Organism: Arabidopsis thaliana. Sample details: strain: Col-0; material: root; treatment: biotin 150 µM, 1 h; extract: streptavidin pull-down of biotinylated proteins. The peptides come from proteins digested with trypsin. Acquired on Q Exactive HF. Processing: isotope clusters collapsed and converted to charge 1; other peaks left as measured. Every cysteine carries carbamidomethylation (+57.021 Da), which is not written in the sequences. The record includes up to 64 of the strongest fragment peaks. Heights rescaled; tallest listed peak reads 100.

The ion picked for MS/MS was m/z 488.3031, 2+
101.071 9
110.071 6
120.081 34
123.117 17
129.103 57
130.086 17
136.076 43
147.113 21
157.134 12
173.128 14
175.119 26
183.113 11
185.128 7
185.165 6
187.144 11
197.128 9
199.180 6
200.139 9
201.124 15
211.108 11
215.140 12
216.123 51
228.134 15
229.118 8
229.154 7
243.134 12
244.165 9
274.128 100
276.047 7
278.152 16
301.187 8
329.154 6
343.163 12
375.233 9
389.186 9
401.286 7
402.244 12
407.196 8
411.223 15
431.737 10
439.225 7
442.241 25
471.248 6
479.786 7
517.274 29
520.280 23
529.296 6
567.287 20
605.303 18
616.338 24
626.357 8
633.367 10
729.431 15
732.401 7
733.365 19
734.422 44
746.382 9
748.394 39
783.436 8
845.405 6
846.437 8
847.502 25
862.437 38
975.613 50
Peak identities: 175.12 y1+ +R, 401.29 y3+ +LI, 734.42 y6+ +AFD, 847.50 y7+ +L, 479.79 precursor-NH3++, 120.08 immonium F
Peptide matches:
#1 KLAFDLIR (high)
Molecular formula: C46H78N12O11
Monoisotopic mass: 974.5913 Da
Intensity explained: 13%
Bonds covered: 4 of 7
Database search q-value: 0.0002
Precursor neutral mass: 974.592 Da